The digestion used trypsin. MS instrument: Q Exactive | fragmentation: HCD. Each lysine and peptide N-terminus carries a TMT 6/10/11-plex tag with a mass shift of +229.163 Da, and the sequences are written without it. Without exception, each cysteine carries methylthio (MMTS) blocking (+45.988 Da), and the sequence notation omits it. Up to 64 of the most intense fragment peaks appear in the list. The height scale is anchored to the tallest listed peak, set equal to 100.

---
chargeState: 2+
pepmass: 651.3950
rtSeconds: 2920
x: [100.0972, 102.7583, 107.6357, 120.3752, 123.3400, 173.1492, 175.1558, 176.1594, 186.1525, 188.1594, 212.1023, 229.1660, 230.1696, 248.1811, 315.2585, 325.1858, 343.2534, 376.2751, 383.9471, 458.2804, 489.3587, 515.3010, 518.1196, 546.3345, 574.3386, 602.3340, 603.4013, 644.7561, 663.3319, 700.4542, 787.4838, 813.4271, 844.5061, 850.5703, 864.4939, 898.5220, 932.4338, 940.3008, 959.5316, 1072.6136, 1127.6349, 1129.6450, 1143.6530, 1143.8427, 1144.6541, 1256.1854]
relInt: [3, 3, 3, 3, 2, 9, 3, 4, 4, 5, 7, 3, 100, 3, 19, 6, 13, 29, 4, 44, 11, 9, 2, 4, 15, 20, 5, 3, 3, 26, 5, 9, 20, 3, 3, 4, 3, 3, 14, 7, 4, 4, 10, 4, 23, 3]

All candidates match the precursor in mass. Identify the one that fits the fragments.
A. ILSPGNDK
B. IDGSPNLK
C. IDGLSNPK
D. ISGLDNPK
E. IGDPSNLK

B

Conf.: 0.99
Explained peaks: 212.1023 (internal PN); 230.1696 (cleaved tag); 315.2585 (a1); 325.1858 (internal PNL); 343.2534 (b1); 376.2751 (y1); 458.2804 (b2); 489.3587 (y2); 515.3010 (b3); 574.3386 (a4); 602.3340 (b4); 603.4013 (y3); 700.4542 (y4); 787.4838 (y5); 813.4271 (b6); 844.5061 (y6); 959.5316 (y7)